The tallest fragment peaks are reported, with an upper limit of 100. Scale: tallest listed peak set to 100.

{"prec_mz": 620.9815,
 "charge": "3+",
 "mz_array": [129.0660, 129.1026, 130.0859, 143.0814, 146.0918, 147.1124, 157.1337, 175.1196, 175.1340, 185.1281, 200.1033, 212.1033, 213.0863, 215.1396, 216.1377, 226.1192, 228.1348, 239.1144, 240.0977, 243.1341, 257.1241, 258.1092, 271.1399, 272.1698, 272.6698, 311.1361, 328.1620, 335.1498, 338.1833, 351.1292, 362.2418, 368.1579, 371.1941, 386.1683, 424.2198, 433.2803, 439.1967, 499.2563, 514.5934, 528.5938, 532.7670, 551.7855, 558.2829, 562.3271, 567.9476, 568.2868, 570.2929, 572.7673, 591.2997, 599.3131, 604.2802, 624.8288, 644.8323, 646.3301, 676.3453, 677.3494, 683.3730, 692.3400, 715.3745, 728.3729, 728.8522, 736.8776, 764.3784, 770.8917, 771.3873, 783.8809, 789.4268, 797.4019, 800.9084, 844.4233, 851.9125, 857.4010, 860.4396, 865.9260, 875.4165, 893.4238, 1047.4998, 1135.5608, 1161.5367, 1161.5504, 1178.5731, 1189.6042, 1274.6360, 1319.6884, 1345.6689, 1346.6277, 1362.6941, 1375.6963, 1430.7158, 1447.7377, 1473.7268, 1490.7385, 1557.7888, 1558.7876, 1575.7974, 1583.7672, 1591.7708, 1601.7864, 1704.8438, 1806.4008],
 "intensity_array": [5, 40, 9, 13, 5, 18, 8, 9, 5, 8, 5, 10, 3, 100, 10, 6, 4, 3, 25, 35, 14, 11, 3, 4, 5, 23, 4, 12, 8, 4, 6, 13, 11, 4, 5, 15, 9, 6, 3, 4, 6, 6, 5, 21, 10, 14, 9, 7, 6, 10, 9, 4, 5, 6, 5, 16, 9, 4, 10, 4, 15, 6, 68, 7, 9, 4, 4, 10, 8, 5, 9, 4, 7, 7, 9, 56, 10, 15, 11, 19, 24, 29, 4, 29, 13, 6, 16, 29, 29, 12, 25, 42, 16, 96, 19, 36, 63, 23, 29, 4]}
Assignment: LEQQALNK[+43.0058]ESDEASKK
Est. probability: 90%
PTMs: carbamylation on K8
Formula: C76H129N23O31
Calculated monoisotopic mass: 1859.9225 Da
Share of listed intensity explained: 50%
Cleavages seen: 13 of 15
Protein: Chaperone protein ClpB (clpB, A0A7H8UE04)
Taxon: Enterobacter cloacae
Order not shown by the fragments: L1-E2, S14-K15
Fragment annotation: 129.1026 = y1-H2O; 130.0859 = y1-NH3; 147.1124 = y1; 157.1337 = internal AL-CO; 185.1281 = internal AL; 200.1033 = internal QA; 215.1396 = a2; 216.1377 = internal SK; 228.1348 = internal LN; 240.0977 = internal EQ-H2O; 243.1341 = b2; 257.1241 = internal QQ; 258.1092 = internal EQ; 328.1620 = internal QQA; 362.2418 = y3; 368.1579 = internal EQQ-H2O; 371.1941 = b3; 386.1683 = internal EQQ; 433.2803 = y4; 499.2563 = b4; 532.7670 = y9++; 562.3271 = y5; 570.2929 = b5; 646.3301 = y11++; 677.3494 = y6; 683.3730 = b6; 736.8776 = y13-H2O++; 764.3784 = y7; 797.4019 = b7; 800.9084 = y14-H2O++; 865.9260 = y15-NH3++; 875.4165 = y8-H2O; 893.4238 = y8; 1047.4998 = y9-NH3; 1161.5367 = y10-NH3; 1178.5731 = y10; 1274.6360 = y11-NH3; 1345.6689 = y12-NH3; 1362.6941 = y12; 1473.7268 = y13-NH3; 1490.7385 = y13; 1601.7864 = y14-NH3

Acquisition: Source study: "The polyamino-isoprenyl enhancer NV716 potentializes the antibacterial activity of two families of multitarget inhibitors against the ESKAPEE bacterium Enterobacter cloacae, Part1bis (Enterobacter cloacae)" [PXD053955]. The sample originates from Enterobacter cloacae. Sample conditions: strain: ATCC 23355; material: cell lysate; extract: streptavidin enrichment of click-labelled proteins. Protease: trypsin. The mass spectrometer was Q Exactive Plus. Where isotope peaks gave a fragment's charge, it was converted to its singly charged m/z.